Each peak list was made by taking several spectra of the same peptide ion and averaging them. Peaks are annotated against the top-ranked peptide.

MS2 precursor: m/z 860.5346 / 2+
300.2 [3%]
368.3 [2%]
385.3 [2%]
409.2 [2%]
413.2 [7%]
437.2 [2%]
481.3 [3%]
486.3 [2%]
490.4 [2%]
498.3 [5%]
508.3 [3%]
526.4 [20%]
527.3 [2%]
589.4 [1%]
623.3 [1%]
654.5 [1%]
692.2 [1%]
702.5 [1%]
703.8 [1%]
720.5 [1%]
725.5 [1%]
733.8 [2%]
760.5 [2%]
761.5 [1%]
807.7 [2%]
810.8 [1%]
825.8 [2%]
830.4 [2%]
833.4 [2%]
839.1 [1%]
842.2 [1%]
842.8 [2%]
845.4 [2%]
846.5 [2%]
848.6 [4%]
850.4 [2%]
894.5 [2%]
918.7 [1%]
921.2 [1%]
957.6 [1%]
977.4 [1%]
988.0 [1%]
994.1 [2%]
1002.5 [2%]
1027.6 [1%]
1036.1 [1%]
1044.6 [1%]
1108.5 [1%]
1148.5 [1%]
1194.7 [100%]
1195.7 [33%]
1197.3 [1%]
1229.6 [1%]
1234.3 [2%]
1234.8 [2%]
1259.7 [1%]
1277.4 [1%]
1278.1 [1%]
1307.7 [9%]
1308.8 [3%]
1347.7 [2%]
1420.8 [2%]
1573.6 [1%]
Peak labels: 300.2 is b3, 413.2 is b4, 486.3 is y4, 498.3 is a5, 508.3 is b5-H2O, 526.4 is b5, 527.3 is b5 M+1, 760.5 is y14 2+, 833.4 is b8-NH3, 1194.7 is y11, 1195.7 is y11 M+1, 1307.7 is y12, 1308.8 is y12 M+1, 1347.7 is b13, 1420.8 is y13
Putative peptide: AEVLIPNIAEALIILK
Estimated confidence: 99%
Other possibilities: none found
Chemical formula: C81H142N18O22; Calculated monoisotopic mass: 1719.0546 Da; Matched intensity: 72%; Bond coverage: 6 of 15; Source protein: Putative hydroxymethylpyrimidine/phosphomethylpyrimidine kinase 1 (SPBP8B7.17c, O94265); Order not fixed by the main ion series: A1-E2, P6-L12, I14-K16

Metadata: organism=Schizosaccharomyces pombe. Fragmentation technique: CID. Fragment masses are of low resolution, good to about 0.5 m/z.